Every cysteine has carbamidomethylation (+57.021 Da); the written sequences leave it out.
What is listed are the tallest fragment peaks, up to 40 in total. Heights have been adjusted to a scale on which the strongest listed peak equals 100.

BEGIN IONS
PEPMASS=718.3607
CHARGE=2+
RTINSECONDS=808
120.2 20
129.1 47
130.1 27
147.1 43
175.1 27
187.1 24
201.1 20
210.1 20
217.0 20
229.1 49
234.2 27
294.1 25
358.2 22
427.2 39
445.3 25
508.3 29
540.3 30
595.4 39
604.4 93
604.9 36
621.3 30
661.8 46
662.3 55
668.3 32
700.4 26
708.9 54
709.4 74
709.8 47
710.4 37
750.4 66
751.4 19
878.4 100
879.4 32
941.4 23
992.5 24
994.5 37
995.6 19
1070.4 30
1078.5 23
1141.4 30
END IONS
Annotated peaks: 147.1: y1+; 234.2: y2+; 508.3: y4+; 621.3: y5+; 750.4: y6+; 878.4: y7+; 1078.5: y9+; 604.4: y10++; 661.8: y11++; 229.1: b2+; 358.2: b3+; 445.3: b4+; 129.1: y1-H2O+; 217.0: y2-NH3+; 427.2: b4-H2O+; 201.1: a2+; 709.4: p-H2O++; 751.4: y6+ isotope; 879.4: y7+ isotope
Proposed peptides: {"IDESIKELCNSK": 0.99}
Elemental formula: C59H102N16O23S | Monoisotopic mass: 1434.7024 Da | Precursor mass error: +3.1 ppm | Intensity explained: 55% | Protein: DNA primase DnaG (dnaG, A9A2F9) | Residues the ladder does not order: C9-N10

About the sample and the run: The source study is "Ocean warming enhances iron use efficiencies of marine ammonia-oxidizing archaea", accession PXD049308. Species sampled: Nitrosopumilus maritimus SCM1. Protease used: trypsin. Acquisition instrument: Orbitrap Fusion. Fragment tolerance: 0.5 m/z.